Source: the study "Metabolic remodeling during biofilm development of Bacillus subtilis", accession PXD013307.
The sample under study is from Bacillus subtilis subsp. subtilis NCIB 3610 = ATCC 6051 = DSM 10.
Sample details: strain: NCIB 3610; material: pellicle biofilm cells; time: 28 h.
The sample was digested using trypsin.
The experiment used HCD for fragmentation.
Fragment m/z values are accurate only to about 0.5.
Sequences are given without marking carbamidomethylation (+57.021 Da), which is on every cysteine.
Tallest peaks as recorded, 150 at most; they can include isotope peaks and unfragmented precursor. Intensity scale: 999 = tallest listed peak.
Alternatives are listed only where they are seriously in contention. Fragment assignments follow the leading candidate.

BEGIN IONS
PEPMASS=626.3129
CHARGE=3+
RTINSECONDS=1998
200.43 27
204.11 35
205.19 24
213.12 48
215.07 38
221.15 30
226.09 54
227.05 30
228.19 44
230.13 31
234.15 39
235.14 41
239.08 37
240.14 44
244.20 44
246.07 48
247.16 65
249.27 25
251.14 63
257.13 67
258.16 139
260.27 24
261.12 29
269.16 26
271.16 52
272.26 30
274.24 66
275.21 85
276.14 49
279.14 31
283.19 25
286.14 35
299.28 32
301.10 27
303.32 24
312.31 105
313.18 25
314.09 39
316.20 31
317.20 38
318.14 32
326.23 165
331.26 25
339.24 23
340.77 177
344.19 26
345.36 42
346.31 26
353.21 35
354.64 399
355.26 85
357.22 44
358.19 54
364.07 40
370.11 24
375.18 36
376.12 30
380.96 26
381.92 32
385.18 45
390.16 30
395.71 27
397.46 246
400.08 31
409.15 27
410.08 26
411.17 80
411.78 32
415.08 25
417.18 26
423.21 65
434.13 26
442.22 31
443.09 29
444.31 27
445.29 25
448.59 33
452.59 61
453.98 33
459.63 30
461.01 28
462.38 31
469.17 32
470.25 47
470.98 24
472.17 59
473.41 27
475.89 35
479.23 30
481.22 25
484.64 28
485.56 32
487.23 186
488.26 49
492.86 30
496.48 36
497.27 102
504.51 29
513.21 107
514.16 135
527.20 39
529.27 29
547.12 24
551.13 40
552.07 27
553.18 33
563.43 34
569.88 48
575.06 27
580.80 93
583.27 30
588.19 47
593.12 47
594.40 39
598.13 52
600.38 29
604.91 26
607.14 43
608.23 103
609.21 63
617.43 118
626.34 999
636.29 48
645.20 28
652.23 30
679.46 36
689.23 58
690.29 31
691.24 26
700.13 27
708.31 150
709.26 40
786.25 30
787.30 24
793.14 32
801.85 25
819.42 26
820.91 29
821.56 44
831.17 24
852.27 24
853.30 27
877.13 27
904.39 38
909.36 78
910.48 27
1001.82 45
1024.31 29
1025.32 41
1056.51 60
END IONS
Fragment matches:
- 275.21: y2+
- 390.16: y3+
- 487.23: y4+
- 588.19: y5+
- 689.23: y6+
- 909.36: y8+
- 1056.51: y9+
- 286.14: b2+
- 514.16: b4+
- 326.23: b5++
- 708.31: b6+
- 354.64: b6++
- 411.17: b7++
- 513.21: b9++
- 257.13: y2-H2O+
- 469.17: y4-H2O+
- 470.25: y4-NH3+
- 258.16: a2+
- 488.26: y4+ 13C
- 709.26: b6+ 13C
- 910.48: y8+ 13C
Interpretation: ERLDHGIFGYTTPDQK [high, 99%]
PTMs: none | Monoisotopic mass: 1875.9115 Da | Precursor mass error: +2.8 ppm | Explained intensity: 25% | Observed mass: 1875.917 Da | Order not fixed by the main ion series: E1-R2, L3-D4, Q15-K16